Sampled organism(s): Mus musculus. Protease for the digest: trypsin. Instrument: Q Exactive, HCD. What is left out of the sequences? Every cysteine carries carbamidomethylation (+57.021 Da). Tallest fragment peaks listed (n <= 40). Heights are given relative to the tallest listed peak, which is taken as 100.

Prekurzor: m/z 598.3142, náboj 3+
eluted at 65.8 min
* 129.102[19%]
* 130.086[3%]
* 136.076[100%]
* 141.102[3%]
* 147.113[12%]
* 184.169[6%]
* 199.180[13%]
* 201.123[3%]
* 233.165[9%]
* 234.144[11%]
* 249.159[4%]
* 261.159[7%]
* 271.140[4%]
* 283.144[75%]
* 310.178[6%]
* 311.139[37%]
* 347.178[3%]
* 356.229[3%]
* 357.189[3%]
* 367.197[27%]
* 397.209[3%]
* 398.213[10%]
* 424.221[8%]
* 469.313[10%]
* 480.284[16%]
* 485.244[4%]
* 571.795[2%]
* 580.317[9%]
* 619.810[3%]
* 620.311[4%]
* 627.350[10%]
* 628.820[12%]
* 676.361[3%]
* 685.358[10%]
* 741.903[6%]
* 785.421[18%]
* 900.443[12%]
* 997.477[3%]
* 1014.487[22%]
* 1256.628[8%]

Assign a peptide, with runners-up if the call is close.
YFLLK[GG]NDGTFIGYK (confident, 99%)

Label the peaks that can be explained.
147.113 (y1), 310.178 (y2), 367.197 (y3), 480.284 (y4), 627.350 (y5), 785.421 (y7), 900.443 (y8), 1014.487 (y9), 1256.628 (y10), 628.820 (y10^2+), 685.358 (y11^2+), 741.903 (y12^2+), 311.139 (b2), 424.221 (b3), 129.102 (y1-H2O), 130.086 (y1-NH3), 619.810 (y10-H2O^2+), 620.311 (y10-NH3^2+), 676.361 (y11-H2O^2+), 283.144 (a2), 233.165 (internal-FL-CO), 261.159 (internal-FL), 356.229 (internal-LK[GG]), 357.189 (internal-K[GG]N), 469.313 (internal-LLK[GG]), 136.076 (Imm-Y)

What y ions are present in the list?
y1, y2, y3, y4, y5, y7, y8, y9, y10, y11 and y12.

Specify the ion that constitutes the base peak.
The signal at m/z 136.076 corresponds to Imm-Y, namely the immonium ion of tyrosine.

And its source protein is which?
RAC-alpha serine/threonine-protein kinase (Akt1, P31750), residues 26 to 39.